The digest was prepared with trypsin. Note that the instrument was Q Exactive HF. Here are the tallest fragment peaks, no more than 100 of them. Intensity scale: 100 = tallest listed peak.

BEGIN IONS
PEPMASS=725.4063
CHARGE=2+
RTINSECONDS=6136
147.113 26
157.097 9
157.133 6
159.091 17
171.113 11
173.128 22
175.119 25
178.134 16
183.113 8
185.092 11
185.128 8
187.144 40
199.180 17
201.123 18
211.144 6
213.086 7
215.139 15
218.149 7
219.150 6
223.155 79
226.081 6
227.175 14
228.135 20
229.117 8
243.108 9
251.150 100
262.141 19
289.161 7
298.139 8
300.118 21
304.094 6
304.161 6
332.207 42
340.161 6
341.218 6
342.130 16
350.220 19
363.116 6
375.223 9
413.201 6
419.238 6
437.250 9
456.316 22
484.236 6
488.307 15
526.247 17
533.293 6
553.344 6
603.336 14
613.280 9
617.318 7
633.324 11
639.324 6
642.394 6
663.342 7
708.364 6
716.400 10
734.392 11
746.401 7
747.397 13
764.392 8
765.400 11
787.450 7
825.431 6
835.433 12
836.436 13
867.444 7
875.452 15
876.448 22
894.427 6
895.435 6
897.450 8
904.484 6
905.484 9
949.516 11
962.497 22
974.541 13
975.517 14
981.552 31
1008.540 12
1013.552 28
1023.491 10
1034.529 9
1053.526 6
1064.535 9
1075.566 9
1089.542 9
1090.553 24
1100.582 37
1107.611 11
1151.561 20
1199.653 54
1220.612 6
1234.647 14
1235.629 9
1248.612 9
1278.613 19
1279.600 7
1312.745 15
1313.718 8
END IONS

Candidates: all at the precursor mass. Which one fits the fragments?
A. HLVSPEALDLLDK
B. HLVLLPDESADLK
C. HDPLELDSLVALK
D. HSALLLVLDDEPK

Select A (HLVSPEALDLLDK).

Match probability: 0.90
Fragment ions:
* 251.15 = b2
* 223.16 = a2
* 1199.65 = y11
* 332.21 = b3-H2O
* 1100.58 = y10
* 1013.55 = y9
* 147.11 = y1
* 962.50 = b9
* 262.14 = y2
* 350.22 = b3
* 526.25 = int PEALD
* 488.31 = y4
* 1312.75 = y12
* 603.34 = y5
* 734.39 = b7
* 716.40 = precursor-H2O++
* 375.22 = y3
* 437.25 = b4
* 1075.57 = b10
* 298.14 = int PEA
* 663.34 = b6
* 787.45 = y7
* 413.20 = int VSPE
* 419.24 = b4-H2O